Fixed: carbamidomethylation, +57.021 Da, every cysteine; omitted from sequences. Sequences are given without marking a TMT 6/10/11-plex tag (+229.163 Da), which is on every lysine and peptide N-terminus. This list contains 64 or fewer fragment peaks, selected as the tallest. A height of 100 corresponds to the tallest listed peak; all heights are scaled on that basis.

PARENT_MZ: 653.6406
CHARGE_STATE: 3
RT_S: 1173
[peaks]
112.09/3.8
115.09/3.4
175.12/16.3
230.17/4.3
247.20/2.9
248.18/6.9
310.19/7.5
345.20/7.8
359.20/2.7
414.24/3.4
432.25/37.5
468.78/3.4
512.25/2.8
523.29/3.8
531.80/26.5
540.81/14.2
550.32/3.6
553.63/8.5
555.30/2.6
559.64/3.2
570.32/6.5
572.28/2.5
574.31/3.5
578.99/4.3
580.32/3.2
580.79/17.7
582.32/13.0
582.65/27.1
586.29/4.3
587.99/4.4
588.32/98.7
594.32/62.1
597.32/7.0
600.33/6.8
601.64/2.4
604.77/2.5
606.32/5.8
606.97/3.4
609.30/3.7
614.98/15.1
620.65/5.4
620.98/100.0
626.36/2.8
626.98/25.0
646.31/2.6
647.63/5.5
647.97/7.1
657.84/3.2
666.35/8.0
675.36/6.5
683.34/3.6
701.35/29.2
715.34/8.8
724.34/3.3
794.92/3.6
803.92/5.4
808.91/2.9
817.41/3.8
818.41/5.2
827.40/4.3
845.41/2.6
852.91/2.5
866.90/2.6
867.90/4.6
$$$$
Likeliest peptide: DRS(ph)PLRGS(ph)PGDSGLR
Probability: 99%
Chemical formula: C71[13C]4H130N25[15N]O31P2
Monoisotopic mass: 1957.8975 Da
Share of listed intensity explained: 39%
Bonds covered: 5 of 14
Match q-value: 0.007
From protein: PHD finger protein 6 isoform X1 (phf6, A0AC58H5P3)
Position in protein: 208-222
Protein's organism: Danio rerio
Peak identities:
imm(R-NH3): 112.09
y1: 175.12
cleaved tag: 230.17
b1: 345.20
y4-H2O: 414.24
y4: 432.25
b6-H3PO4 2+: 468.78
b3-H3PO4: 570.32
b8-H3PO4 2+: 580.79
y6-H2O: 586.29
y12-H3PO4 2+: 597.32
precursor-H3PO4 3+: 620.98
y12 2+: 646.31
precursor-H2O 3+: 647.63
precursor-NH3 3+: 647.97
y7-H2O: 683.34
y7: 701.35
b11-H3PO4 2+: 715.34
y9-H3PO4: 827.40

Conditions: The sample under study is from Danio rerio. Sample details: material: liver; extract: IMAC phosphopeptide enrichment; tmt mix: wild type and elovl6 knockout livers. The peptides come from proteins digested with trypsin. Spectra were acquired by HCD fragmentation; the instrument was Q Exactive Plus.